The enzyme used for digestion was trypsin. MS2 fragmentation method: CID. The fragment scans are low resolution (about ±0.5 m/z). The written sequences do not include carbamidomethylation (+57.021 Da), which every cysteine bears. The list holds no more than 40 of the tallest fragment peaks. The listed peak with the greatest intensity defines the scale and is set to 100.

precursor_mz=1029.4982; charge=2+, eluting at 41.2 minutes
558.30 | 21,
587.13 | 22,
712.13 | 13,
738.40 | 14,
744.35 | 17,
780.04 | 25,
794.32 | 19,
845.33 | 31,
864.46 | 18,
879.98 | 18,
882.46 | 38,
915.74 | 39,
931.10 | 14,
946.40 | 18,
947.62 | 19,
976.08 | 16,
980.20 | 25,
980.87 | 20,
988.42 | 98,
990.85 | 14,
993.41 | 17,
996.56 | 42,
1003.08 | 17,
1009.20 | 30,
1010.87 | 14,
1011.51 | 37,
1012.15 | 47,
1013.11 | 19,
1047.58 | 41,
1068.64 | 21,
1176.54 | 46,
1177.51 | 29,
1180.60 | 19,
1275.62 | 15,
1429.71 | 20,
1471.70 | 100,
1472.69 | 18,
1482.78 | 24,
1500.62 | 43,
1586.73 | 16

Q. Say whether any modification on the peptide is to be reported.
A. Modifications to report: none.

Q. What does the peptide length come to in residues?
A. Its length is 21 residues.

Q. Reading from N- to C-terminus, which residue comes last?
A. K = lysine.

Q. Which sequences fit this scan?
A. VEATADPVVETTTDAPAGDAK [high, 99%]

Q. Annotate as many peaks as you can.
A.
1471.70: y15
1176.54: y12
1500.62: b15
1047.58: y11
915.74: y19++
882.46: b9
1011.51: b10
845.33: y9
1177.51: y12 M+1
980.20: y20++
1482.78: b15-H2O
587.13: b6
558.30: y6
1429.71: b14
1472.69: y15 M+1
946.40: y10
879.98: y18++
864.46: b9-H2O
993.41: b10-H2O
744.35: y8
1586.73: y16
1275.62: y13